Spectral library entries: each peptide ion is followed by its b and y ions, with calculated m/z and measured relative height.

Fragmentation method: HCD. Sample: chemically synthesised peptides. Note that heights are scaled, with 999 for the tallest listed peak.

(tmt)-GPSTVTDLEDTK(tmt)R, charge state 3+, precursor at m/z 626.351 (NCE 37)
[1493.8009,10] <y11>
[1406.7688,10] <y10>
[1305.7212,20] <y9>
[1244.6207,110] <b10>
[1206.6527,60] <y8>
[1129.5939,40] <b9>
[1105.6051,30] <y7>
[1000.5513,30] <b8>
[990.5781,60] <y6>
[887.4672,500] <b7>
[877.4941,40] <y5>
[851.9668,160] <b12^2+>
[795.9305,180] <y12^2+>
[772.4402,60] <b6>
[748.4515,40] <y4>
[747.4041,30] <y11^2+>
[703.8881,40] <y10^2+>
[671.3926,140] <b5>
[653.3642,40] <y9^2+>
[633.4245,80] <y3>
[603.8300,40] <y8^2+>
[572.3242,240] <b4>
[553.3062,40] <y7^2+>
[532.3768,10] <y2>
[495.7927,999] <y6^2+>
[471.2765,50] <b3>
[439.2507,30] <y5^2+>
[384.2444,10] <b2>
[374.7294,220] <y4^2+>
[317.2159,569] <y3^2+>
[287.1917,140] <b1>
[266.6920,30] <y2^2+>
[175.1190,220] <y1>

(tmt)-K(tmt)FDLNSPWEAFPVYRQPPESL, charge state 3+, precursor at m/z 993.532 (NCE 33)
[1532.7744,40] <y13>
[1446.8146,10] <b8>
[1403.7318,120] <y12>
[1332.6947,150] <y11>
[1219.1571,70] <b16^2+>
[1185.6262,809] <y10>
[1163.6825,180] <b6>
[1155.1278,50] <b15^2+>
[1088.5735,60] <y9>
[1076.6505,130] <b5>
[995.5456,20] <b13^2+>
[989.5051,100] <y8>
[962.6075,40] <b4>
[908.4568,10] <y15^2+>
[897.4850,240] <b11^2+>
[849.5234,110] <b3>
[826.4418,80] <y7>
[823.9507,969] <b10^2+>
[788.4322,999] <b9^2+>
[723.9109,360] <b8^2+>
[670.3406,10] <y6>
[666.8510,40] <y11^2+>
[630.8713,170] <b7^2+>
[593.3168,130] <y10^2+>
[587.4281,60] <b1>
[582.3448,739] <b6^2+>
[542.2820,470] <y5>
[538.8289,390] <b5^2+>
[481.8074,90] <b4^2+>
[445.2293,70] <y4>
[425.2654,719] <b3^2+>
[367.7519,20] <b2^2+>
[294.2177,30] <b1^2+>
[219.1339,60] <y2>
[132.1019,20] <y1>

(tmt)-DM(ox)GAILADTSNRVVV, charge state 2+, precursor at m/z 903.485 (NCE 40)
[1314.7375,150] <y13>
[1257.7162,70] <y12>
[1186.6790,60] <y11>
[1073.5950,140] <y10>
[1032.5233,60] <b8>
[960.5109,120] <y9>
[917.4964,40] <b7>
[889.4738,100] <y8>
[846.4592,80] <b6>
[774.4468,999] <y7>
[745.8772,30] <b12^2+>
[733.3752,190] <b5>
[731.3901,30] <y14^2+>
[673.3992,170] <y6>
[620.2911,90] <b4>
[586.3671,100] <y5>
[549.2540,40] <b3>
[492.2325,50] <b2>
[472.3242,60] <y4>
[345.1971,779] <b1>
[316.2231,40] <y3>
[217.1547,50] <y2>

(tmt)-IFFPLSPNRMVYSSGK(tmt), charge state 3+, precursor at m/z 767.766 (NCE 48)
[1000.5335,40] <y7>
[934.5599,60] <b6>
[869.4930,70] <y6>
[847.5280,60] <b5>
[832.9532,20] <y13^2+>
[770.4246,160] <y5>
[734.4438,40] <b4>
[637.3911,509] <b3>
[607.3613,190] <y4>
[520.3292,160] <y3>
[490.3227,709] <b2>
[435.2502,20] <y6^2+>
[433.2972,150] <y2>
[376.2757,270] <y1>
[343.2543,999] <b1>

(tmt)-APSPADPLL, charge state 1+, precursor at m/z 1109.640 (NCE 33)
[978.5458,50] <b8>
[865.4617,10] <b7>
[809.4404,110] <y8>
[768.4089,999] <b6>
[712.3876,10] <y7>
[653.3820,80] <b5>
[625.3555,120] <y6>
[485.2921,170] <b3>
[398.2601,30] <b2>
[342.2387,80] <y3>
[301.2073,280] <b1>

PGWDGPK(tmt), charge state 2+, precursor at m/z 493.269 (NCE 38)
[888.4777,180] <y6>
[831.4562,60] <y5>
[645.3769,430] <y4>
[530.3500,999] <y3>
[513.2092,20] <b5>
[473.3285,420] <y2>
[456.1878,190] <b4>
[376.2757,250] <y1>
[341.1608,140] <b3>
[155.0815,240] <b2>

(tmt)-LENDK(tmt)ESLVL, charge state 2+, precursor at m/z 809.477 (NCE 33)
[1275.6993,40] <y9>
[1146.6567,30] <y8>
[1032.6139,20] <y7>
[917.5869,150] <y6>
[743.9295,999] <b9^2+>
[701.3668,230] <b4>
[694.3953,839] <b8^2+>
[638.3533,120] <y9^2+>
[637.8533,320] <b7^2+>
[594.3373,200] <b6^2+>
[586.3398,20] <b3>
[529.8160,50] <b5^2+>
[472.2969,80] <b2>
[344.2544,10] <y3>
[343.2543,100] <b1>
[231.1703,20] <y2>

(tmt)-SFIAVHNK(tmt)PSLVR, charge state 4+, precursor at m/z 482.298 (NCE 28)
[747.4603,220] <b5>
[678.4136,10] <b8^2+>
[675.4144,80] <y10^2+>
[648.3918,330] <b4>
[639.8958,110] <y9^2+>
[590.3616,639] <y8^2+>
[584.6906,60] <b12^3+>
[577.3547,150] <b3>
[571.3562,300] <y5>
[551.6678,30] <b11^3+>
[521.8322,889] <y7^2+>
[513.9731,20] <b10^3+>
[499.7847,190] <b7^2+>
[488.3067,10] <y11^3+>
[484.9624,10] <b9^3+>
[474.3035,30] <y4>
[464.8107,310] <y6^2+>
[464.2707,190] <b2>
[452.6115,869] <b8^3+>
[450.6120,70] <y10^3+>
[442.7632,300] <b6^2+>
[426.9330,120] <y9^3+>
[393.9102,999] <y8^3+>
[317.2022,20] <b1>
[286.1818,30] <y5^2+>
[274.1874,40] <y2>
[175.1190,120] <y1>

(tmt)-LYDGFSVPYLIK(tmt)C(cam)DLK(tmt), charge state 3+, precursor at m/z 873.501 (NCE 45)
[1607.9595,70] <y9>
[1384.7350,20] <b10>
[1347.8434,30] <y7>
[1234.7594,70] <y6>
[1121.6753,130] <y5>
[1108.5876,30] <b8>
[1065.5709,20] <b14^2+>
[1011.5349,290] <b7>
[912.4664,739] <b6>
[825.4344,490] <b5>
[804.4834,60] <y9^2+>
[764.4174,270] <y4>
[678.3660,539] <b4>
[674.4254,50] <y7^2+>
[621.3445,999] <b3>
[617.8833,30] <y6^2+>
[604.3867,120] <y3>
[561.3413,50] <y5^2+>
[506.3176,300] <b2>
[489.3598,649] <y2>
[376.2757,410] <y1>
[343.2543,799] <b1>

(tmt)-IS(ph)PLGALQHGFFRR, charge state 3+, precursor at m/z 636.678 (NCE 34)
[1089.5907,30] <b8>
[961.5321,20] <b7>
[867.4581,60] <b13^2+>
[848.4481,50] <b6>
[783.3905,10] <y13^2+>
[777.4109,30] <b5>
[720.3895,30] <b4>
[715.8734,10] <b11^2+>
[699.8913,999] <y12^2+>
[682.3784,70] <y5>
[651.3649,20] <y11^2+>
[642.3392,20] <b10^2+>
[613.8284,40] <b9^2+>
[594.8229,120] <y10^2+>
[566.3121,30] <y9^2+>
[530.7936,40] <y8^2+>
[510.2526,160] <b2>
[478.2885,10] <y3>
[474.2516,50] <y7^2+>
[410.2223,120] <y6^2+>
[343.2543,130] <b1>
[341.6928,20] <y5^2+>
[175.1190,340] <y1>